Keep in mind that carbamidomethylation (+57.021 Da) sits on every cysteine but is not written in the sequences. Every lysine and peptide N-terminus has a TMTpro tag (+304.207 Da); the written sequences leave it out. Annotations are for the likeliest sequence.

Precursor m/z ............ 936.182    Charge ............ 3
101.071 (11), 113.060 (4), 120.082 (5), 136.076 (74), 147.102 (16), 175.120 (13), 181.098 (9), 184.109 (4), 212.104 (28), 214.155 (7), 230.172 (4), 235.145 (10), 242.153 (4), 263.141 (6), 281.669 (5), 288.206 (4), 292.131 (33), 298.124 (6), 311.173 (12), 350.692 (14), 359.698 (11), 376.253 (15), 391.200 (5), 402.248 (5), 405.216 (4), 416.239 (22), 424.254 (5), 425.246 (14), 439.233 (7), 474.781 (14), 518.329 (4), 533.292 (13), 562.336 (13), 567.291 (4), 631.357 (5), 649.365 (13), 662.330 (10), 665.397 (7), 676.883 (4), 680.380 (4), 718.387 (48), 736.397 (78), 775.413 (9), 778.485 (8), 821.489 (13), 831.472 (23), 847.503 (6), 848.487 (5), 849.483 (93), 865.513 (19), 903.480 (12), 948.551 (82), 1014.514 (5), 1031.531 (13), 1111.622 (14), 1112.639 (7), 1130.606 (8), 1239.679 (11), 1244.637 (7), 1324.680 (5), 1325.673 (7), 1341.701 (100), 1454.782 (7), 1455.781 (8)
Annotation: y1 (175.120); y2 (288.206); y3 (402.248); y4 (533.292); y5 (662.330); y6 (775.413); y7 (903.480); y8 (1031.531); y9 (1130.606); y10 (1244.637); y11 (1341.701); y12 (1454.782); b1 (376.253); b2 (562.336); b3 (649.365); b4 (736.397); b5 (849.483); b6 (948.551); b7 (1111.622); b8 (1239.679); y8-NH3 (1014.514); y11-NH3 (1324.680); b3-H2O (631.357); b4-H2O (718.387); b5-H2O (831.472); a5 (821.489); int(PN-CO) (184.109); int(PN) (212.104); int(QL-CO) (214.155); int(VY-CO) (235.145); int(QL) (242.153); int(VY) (263.141); int(YQ) (292.131); int(PNV) (311.173); int(VYQ) (391.200); int(YQL) (405.216); int(IPNV) (424.254); int(PNVQ) (439.233); int(PNVQQ) (567.291); int(PNVQQL) (680.380); immonium Q (101.071); immonium Y (136.076); y11-NH3 13C (1325.673); y12 13C (1455.781)
Candidate sequences: {"AWSSIVYQLIPNVQQLEMNLR": "99%"}
Molecular formula: C121[13C]7H205N31[15N]2O35S | Calculated monoisotopic mass: 2805.5172 Da | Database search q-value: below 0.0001 | Observed mass: 2805.524 Da

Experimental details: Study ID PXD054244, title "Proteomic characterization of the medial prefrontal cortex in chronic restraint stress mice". Taxonomy: Mus musculus. Sample details: material: medial prefrontal cortex. Enzymatic digestion was performed using trypsin. Instrument: Orbitrap Fusion Lumos.